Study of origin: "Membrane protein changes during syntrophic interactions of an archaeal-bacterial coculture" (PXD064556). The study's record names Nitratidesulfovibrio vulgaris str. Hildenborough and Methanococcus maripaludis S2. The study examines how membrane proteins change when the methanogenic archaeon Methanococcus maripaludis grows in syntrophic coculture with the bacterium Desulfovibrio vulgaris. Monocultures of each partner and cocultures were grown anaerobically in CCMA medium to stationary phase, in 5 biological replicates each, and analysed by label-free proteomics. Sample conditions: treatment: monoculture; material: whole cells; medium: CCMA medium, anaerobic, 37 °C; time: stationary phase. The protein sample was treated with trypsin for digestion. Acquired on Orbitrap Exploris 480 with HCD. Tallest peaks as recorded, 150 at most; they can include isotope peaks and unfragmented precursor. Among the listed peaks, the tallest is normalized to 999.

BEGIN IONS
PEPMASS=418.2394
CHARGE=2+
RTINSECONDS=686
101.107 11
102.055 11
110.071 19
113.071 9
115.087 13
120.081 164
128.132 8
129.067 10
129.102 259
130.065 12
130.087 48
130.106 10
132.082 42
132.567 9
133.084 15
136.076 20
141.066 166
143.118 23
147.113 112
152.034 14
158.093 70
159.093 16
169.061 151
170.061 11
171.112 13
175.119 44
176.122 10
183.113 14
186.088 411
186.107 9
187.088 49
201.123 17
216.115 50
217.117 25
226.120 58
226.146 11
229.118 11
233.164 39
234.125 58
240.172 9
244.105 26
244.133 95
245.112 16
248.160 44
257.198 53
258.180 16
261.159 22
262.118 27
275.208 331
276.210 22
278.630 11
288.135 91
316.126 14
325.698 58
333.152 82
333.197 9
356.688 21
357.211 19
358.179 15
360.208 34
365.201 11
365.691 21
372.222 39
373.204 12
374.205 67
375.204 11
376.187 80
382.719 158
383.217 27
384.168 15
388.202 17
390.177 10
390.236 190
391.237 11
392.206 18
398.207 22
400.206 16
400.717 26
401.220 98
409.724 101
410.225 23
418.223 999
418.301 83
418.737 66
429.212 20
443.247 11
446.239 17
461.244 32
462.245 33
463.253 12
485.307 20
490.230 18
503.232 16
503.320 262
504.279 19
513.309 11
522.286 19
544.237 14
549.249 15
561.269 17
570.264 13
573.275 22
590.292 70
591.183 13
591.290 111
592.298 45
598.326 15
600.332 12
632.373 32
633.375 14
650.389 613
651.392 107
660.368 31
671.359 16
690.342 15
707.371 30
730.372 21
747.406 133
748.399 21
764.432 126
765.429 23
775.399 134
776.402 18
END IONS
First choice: ANFLDKK - almost certain
Chemical formula: C38H62N10O11 | Theoretical neutral mass: 834.4600 Da | Error: +5.1 ppm | Intensity explained: 55% | Bond coverage: 6 of 6 | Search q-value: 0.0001 | Species: Methanococcus maripaludis | Order not shown by the fragments: none
What each peak is:
101.107 imm K
120.081 imm F
129.102 y1-H2O
130.087 y1-NH3
130.106 y1-H2O M+1
147.113 y1
158.093 a2
169.061 b2-NH3
186.088 b2
201.123 LD-CO internal
229.118 LD internal
233.164 FL-CO internal
234.125 NF-CO internal
257.198 y2-H2O
258.180 y2-NH3
261.159 FL internal
262.118 NF internal
275.208 y2
276.210 y2 M+1
316.126 b3-NH3
325.698 y5 2+
357.211 LDK internal
372.222 y3-H2O
373.204 y3-NH3
374.205 y6-NH3 2+
375.204 NFL internal
376.187 FLD internal
382.719 y6 2+
390.236 y3
391.237 y3 M+1
409.724 precursor-NH3 2+
410.225 precursor-NH3 2+ M+1
429.212 b4-NH3
446.239 b4
485.307 y4-H2O
490.230 NFLD internal
503.320 y4
504.279 FLDK internal
544.237 b5-NH3
561.269 b5
632.373 y5-H2O
633.375 y5-H2O M+1
650.389 y5
651.392 y5 M+1
671.359 b6-H2O
747.406 y6-NH3
764.432 y6
765.429 y6 M+1